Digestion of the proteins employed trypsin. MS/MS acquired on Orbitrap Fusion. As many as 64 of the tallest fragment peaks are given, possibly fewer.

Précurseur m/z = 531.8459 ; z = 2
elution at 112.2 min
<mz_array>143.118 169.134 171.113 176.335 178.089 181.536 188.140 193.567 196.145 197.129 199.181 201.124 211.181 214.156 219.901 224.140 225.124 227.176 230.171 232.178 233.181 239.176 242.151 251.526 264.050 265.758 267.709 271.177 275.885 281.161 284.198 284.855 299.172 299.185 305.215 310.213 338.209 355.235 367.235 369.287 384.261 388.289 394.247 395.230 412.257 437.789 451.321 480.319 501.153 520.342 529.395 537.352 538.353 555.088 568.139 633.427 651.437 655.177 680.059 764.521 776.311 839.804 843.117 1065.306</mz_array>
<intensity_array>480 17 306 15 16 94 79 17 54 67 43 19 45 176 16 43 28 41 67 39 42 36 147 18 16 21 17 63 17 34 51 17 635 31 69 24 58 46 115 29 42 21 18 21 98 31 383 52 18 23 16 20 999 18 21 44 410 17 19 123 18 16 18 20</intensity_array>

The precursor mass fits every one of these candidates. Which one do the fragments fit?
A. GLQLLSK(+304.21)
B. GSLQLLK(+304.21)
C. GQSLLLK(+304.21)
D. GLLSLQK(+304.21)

Option: A; peptide: GLQLLSK(+304.21). Totals of matched b and y ions: 7 for A, 1 for B, 1 for C and 3 for D.

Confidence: very strong, 98%
Peak annotations: 143.118: a2; 171.113: b2; 199.181: internal LL-CO; 201.124: internal LS; 214.156: internal LQ-CO; 227.176: internal LL; 242.151: internal LQ; 271.177: a3; 281.161: b3-H2O; 299.172: b3; 305.215: whole tag; 355.235: internal LQL; 384.261: a4; 394.247: b4-H2O; 395.230: b4-NH3; 412.257: b4; 437.789: y5-H2O(2+); 451.321: y1; 520.342: y2-H2O; 538.353: y2; 633.427: y3-H2O; 651.437: y3; 764.521: y4